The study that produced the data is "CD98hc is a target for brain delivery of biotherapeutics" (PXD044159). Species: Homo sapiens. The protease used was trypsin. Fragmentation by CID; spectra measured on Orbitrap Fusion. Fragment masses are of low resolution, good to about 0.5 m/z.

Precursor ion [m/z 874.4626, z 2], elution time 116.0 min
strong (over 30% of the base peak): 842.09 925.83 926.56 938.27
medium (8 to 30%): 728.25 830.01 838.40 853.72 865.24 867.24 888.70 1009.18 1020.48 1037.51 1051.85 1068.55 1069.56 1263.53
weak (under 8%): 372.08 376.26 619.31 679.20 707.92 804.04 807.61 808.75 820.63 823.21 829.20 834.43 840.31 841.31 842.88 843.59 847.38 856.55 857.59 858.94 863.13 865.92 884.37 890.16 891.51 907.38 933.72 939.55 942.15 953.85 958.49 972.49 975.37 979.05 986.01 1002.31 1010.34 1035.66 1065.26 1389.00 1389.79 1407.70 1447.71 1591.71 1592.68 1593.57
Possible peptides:
1. [+229.1629]-AALNELVEC[+57.0215]VGSTR 0.90
Chemical formula: C70[13C]4H127N20[15N]O25S
Bonds covered: 6 of 13
From protein: Serine/threonine-protein phosphatase 2A 56 kDa regulatory subunit beta isoform (PPP2R5B, Q15173)
Protein's organism: Homo sapiens
Measured neutral mass: 1746.911 Da
Matched peaks: precursor-H2O²⁺ = 865.24, y11 = 1263.53, y9 = 1020.48, b5 = 728.25, y8 = 907.38, y13 = 1447.71, y6 = 679.20, b6 = 841.31, b2 = 372.08